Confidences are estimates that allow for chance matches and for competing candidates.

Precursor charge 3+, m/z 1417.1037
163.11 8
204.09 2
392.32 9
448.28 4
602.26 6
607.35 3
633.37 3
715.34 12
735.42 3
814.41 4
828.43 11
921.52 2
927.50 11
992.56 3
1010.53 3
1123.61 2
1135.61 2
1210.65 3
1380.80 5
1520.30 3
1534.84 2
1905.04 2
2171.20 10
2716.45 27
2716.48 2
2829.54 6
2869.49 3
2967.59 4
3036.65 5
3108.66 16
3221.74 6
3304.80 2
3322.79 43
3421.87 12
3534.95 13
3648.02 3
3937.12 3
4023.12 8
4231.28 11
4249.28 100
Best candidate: LLSHC(triox)LLVTLAAHLPAEFTPAVHASLDKFLASVSTVLTSK
Est. probability: 35%
Runners-up: none
Measured neutral mass: 4248.289 Da
Peak identities:
163.11 8 ?
204.09 2 ?
392.32 9 ?
448.28 4 y4
602.26 6 b5
607.35 3 ?
633.37 3 ?
715.34 12 b6
735.42 3 y7
814.41 4 ?
828.43 11 b7
921.52 2 y9
927.50 11 b8
992.56 3 y10
1010.53 3 b9-H2O
1123.61 2 b10-H2O
1135.61 2 ?
1210.65 3 ?
1380.80 5 y13
1520.30 3 ?
1534.84 2 ?
1905.04 2 ?
2171.20 10 y21
2716.45 27 y26
2716.48 2 ?
2829.54 6 y27
2869.49 3 b27
2967.59 4 ?
3036.65 5 ?
3108.66 16 y30
3221.74 6 y31
3304.80 2 y32-H2O
3322.79 43 y32
3421.87 12 y33
3534.95 13 y34
3648.02 3 y35
3937.12 3 ?
4023.12 8 y38
4231.28 11 ?
4249.28 100 prec

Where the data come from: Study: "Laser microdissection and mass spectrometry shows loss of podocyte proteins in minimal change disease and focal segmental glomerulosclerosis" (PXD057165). Organism of origin: Homo sapiens. Sample details: material: kidney glomeruli (laser-microdissected, FFPE biopsy); clinical group: minimal change disease. The protease used was trypsin. The data come from Q Exactive.